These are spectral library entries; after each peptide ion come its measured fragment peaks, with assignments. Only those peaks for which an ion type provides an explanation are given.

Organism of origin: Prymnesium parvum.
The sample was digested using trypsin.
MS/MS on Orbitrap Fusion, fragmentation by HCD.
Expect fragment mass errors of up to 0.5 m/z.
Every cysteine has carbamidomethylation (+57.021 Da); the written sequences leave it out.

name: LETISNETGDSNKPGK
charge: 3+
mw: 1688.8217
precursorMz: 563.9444
msms:
  147.1: 19  # y1
  187.2: 64  # y2-NH3
  204.2: 11  # y2
  215.2: 100  # a2
  243.1: 62  # b2
  283.2: 7  # y3-H2O
  301.2: 52  # y3
  326.2: 17  # b3-H2O
  344.2: 17  # b3
  373.1: 6  # y7 2+
  429.2: 9  # y4
  617.6: 31  # y12 2+
  630.5: 9  # y6
  745.4: 8  # y7
  802.4: 23  # y8
  903.5: 20  # y9
  1233.5: 9  # y12
P(correct): 99%

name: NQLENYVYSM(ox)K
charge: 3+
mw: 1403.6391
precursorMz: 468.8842
msms:
  129.1: 17  # y1-H2O
  136.1: 100  # Imm-Y
  147.1: 12  # y1
  215.2: 6  # a2
  226.2: 11  # b2-NH3
  243.1: 26  # b2
  294.2: 14  # y2
  356.1: 15  # b3
  381.2: 19  # y3
  485.3: 8  # b4
  544.3: 34  # y4
  599.3: 9  # b5
  643.3: 4  # y5
  762.4: 7  # b6
P(correct): 99%

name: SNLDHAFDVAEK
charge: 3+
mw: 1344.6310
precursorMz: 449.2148
msms:
  120.1: 100  # Imm-F
  129.1: 67  # y1-H2O
  147.1: 79  # y1
  174.1: 14  # a2 or y3 2+
  202.1: 30  # b2
  258.2: 27  # y2-H2O
  276.1: 33  # y2
  347.2: 45  # y3
  393.2: 34  # b7 2+
  446.3: 30  # y4
  458.8: 22  # y8 2+
  561.3: 16  # y5
  708.3: 18  # y6
  779.3: 30  # y7
P(correct): 99%

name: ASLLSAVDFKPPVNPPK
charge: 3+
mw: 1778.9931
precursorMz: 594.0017
msms:
  147.0: 16  # y1
  159.1: 54  # b2
  226.1: 12  # y2-H2O
  227.2: 26  # y2-NH3
  228.2: 26  # y4 2+
  244.2: 50  # y2
  254.1: 87  # b3-H2O
  272.1: 28  # b3
  341.2: 100  # y3
  375.2: 53  # y7 2+
  455.2: 12  # y4
  472.3: 15  # b5
  698.9: 22  # y13 2+
  748.5: 53  # y7
  876.7: 12  # y8
P(correct): 99%